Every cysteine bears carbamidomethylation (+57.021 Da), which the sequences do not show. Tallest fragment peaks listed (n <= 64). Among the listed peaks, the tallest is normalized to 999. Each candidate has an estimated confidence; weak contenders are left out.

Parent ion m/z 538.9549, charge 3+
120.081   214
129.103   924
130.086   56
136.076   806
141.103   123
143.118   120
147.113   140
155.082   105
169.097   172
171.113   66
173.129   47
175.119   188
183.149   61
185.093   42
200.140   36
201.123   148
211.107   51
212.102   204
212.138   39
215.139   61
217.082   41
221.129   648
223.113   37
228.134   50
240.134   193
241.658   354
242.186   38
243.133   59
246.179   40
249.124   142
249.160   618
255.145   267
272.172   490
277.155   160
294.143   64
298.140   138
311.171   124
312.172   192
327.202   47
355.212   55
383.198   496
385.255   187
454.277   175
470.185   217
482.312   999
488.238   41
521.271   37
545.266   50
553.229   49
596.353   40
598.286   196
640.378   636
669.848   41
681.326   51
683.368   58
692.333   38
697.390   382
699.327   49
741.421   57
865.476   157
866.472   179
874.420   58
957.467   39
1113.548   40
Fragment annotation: 482.312 [y4+], 136.076 [imm. Y], 640.378 [y6+], 249.160 [a2+], 272.172 [y2+], 241.658 [y4++], 255.145 [y2-NH3+], 470.185 [PAEGD internal], 175.119 [y1+], 385.255 [y3+], 169.097 [PA internal], 277.155 [b2+], 298.140 [PAE internal], 141.103 [PA-CO internal], 155.082 [GP internal], 874.420 [b8+], 741.421 [y7+], 488.238 [b9++], 669.848 [y13++], 217.082 [DT internal], 1113.548 [y11+], 957.467 [b9-H2O+], 242.186 [LK internal]
Peptide call: YLKPAEGDTTGPLPR [firm]
Modifications: none | Elemental formula: C72H115N19O23 | Mass error: +1.0 ppm | Backbone bonds with an ion: 8 of 14 | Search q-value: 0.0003

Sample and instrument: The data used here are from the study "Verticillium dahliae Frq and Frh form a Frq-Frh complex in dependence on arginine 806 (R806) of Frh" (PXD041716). The sample is from Verticillium dahliae JR2. Recorded for this sample: strain: JR2; material: mycelium; medium: simulated xylem medium; time: 2 days; extract: GFP pull-down eluate. Enzymatic digestion was performed using trypsin. MS used: Q Exactive HF. Note that fragments of known charge are reported as if singly charged.